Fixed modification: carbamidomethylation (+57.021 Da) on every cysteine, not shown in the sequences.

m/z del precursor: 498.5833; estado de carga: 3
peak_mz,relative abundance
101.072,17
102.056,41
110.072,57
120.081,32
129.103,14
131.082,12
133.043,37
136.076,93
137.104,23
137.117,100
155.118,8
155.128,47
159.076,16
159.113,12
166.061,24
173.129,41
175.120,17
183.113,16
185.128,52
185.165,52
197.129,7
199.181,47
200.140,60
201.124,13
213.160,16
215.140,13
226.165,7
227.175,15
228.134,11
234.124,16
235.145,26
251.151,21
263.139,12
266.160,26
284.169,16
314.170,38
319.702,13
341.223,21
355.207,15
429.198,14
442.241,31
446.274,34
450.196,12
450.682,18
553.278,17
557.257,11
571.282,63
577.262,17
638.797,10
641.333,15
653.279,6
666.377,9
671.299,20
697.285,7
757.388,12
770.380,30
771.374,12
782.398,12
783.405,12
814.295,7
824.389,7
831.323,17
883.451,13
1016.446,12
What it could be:
1. NIIHGSDSVESAEK[Label:13C(6)15N(2)] (firm, 99%)
Elemental formula: C55[13C]6H100N16[15N]2O25
Theoretical neutral mass: 1492.7249 Da
Error: +2.1 ppm
Share of listed intensity explained: 36%
Cleavages seen: 10 of 13
Interpreted peaks:
mz,ion
155.13,y1 +K[Label:13C(6)15N(2)]
284.17,y2 +E
355.21,y3 +A
442.24,y4 +S
571.28,y5 +E
757.39,y7 +SV
1016.45,y10 +GSD
577.26,y11 2+ +H
228.13,b2 +NI
341.22,b3 +I
824.39,b8
137.12,y1-H2O
266.16,y2-H2O
553.28,y5-H2O
200.14,a2
102.06,imm(E)
110.07,imm(H)

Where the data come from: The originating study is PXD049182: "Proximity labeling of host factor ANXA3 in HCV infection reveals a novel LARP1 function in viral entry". Sample details: organism: Homo sapiens; hepatitis C virus; strain: Huh7.5; material: cell lysate streptavidin pull-down; extract: biotinylated proteins, streptavidin enrichment, in-gel trypsin digest. Proteolysis: trypsin. The fragmentation method was HCD, and the measurements were made on Q Exactive.